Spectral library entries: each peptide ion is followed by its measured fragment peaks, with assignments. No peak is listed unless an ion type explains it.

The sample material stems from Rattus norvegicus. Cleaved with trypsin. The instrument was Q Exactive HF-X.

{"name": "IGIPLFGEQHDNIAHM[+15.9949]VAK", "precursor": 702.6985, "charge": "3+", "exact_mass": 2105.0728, "msms": [[200.1400, 12.7, "y2-H2O"], [201.1200, 21.2, "y2-NH3"], [218.1500, 31.7, "y2"], [284.2000, 14.9, "b3"], [315.1300, 13.0, "internal-GEQ"], [317.2200, 25.9, "y3"], [464.2600, 26.6, "y4"], [544.2800, 25.4, "internal-PLFGE"], [576.2800, 20.6, "y10 2+"], [601.3200, 22.0, "y5"], [631.8000, 13.8, "y11-NH3 2+"], [672.3400, 44.1, "y6"], [733.3400, 46.1, "y13 2+"], [774.8800, 64.0, "y14-CH4SO 2+"], [775.3800, 74.8, "y14-CH4SO 2+ isotope"], [798.3800, 16.7, "y14-NH3 2+"], [806.8800, 100.0, "y14 2+"], [831.4300, 24.6, "y15-CH4SO 2+"], [863.4200, 33.6, "y15 2+"], [879.9500, 76.3, "y16-CH4SO 2+"], [899.4800, 14.3, "y8"], [903.4500, 18.9, "y16-NH3 2+"], [911.9500, 91.5, "y16 2+"], [950.5100, 17.2, "y9-CH4SO"], [1014.5100, 15.0, "y9"], [1151.5500, 36.7, "y10"]]}
Confidence: firm, 99%

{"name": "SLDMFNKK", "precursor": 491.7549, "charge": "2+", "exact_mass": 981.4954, "msms": [[201.1200, 45.7, "b2"], [229.1200, 8.9, "internal-LD"], [262.1200, 11.8, "internal-FN"], [275.2100, 21.4, "y2"], [316.1500, 27.6, "b3"], [334.1800, 7.7, "y5 2+"], [372.2200, 9.5, "y3-NH3"], [389.2500, 25.9, "y3"], [391.6900, 7.6, "y6 2+"], [394.1400, 10.7, "internal-DMF"], [448.2400, 12.5, "y7 2+"], [519.2900, 6.1, "y4-NH3"], [536.3200, 30.6, "y4"], [667.3600, 33.1, "y5"], [764.3700, 9.5, "y6-H2O"], [765.3500, 16.3, "y6-NH3"], [782.3900, 100.0, "y6"]]}
Confidence: firm, 99%

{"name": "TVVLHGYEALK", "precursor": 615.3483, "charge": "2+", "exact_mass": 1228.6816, "msms": [[201.1200, 100.0, "b2"], [213.1600, 4.1, "internal-VL"], [221.0900, 8.3, "internal-GY"], [251.1500, 10.0, "internal-LH"], [260.2000, 15.9, "y2"], [300.1900, 48.8, "b3"], [331.2300, 9.4, "y3"], [350.2200, 9.9, "internal-VLH"], [358.1500, 4.0, "internal-HGY"], [409.2100, 50.4, "y7 2+"], [421.1700, 10.5, "internal-GYEA"], [460.2700, 6.2, "y4"], [465.7600, 16.9, "y8 2+"], [515.2900, 16.1, "y9 2+"], [522.3400, 5.7, "a5"], [550.3300, 7.8, "b5"], [607.3600, 4.2, "b6"], [623.3400, 4.5, "y5"], [680.3600, 59.5, "y6"], [799.4000, 6.3, "y7-H2O"], [817.4200, 71.0, "y7"], [899.4600, 10.2, "b8"], [930.5000, 29.9, "y8"], [970.5000, 15.4, "b9"], [1029.5800, 23.8, "y9"]]}
Confidence: firm, 99%

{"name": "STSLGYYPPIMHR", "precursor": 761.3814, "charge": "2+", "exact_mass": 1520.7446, "msms": [[258.1100, 32.2, "b3-H2O"], [276.1200, 3.3, "b3"], [312.1800, 5.9, "y2"], [371.1900, 4.3, "b4-H2O"], [375.7100, 10.3, "y6 2+"], [428.2100, 5.9, "b5-H2O"], [443.2200, 7.3, "y3"], [591.2700, 3.5, "b6-H2O"], [653.3500, 10.0, "y5"], [733.3800, 11.0, "y6-NH3"], [750.4100, 100.0, "y6"], [913.4700, 39.5, "y7"], [1076.5300, 15.2, "y8"], [1133.5601, 41.0, "y9"], [1333.6600, 4.1, "y11"]]}
Confidence: firm, 99%

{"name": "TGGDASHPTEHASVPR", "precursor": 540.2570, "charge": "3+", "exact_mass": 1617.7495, "msms": [[216.1000, 15.1, "b3"], [235.1200, 15.4, "internal-HP"], [272.1700, 30.6, "y2"], [331.1200, 12.3, "b4"], [333.6900, 10.4, "y6 2+"], [458.2700, 40.7, "y4"], [468.1900, 11.1, "b10-H2O 2+"], [529.3100, 45.5, "y5"], [556.7800, 14.6, "y10-H2O 2+"], [565.7900, 9.8, "y10 2+"], [644.8200, 15.5, "y12 2+"], [666.3600, 20.2, "y6"], [722.3400, 9.1, "y14-NH3 2+"], [730.8400, 20.2, "y14 2+"], [759.3600, 27.6, "y15 2+"], [896.4500, 14.0, "y8"], [993.5100, 100.0, "y9"]]}
Confidence: firm, 99%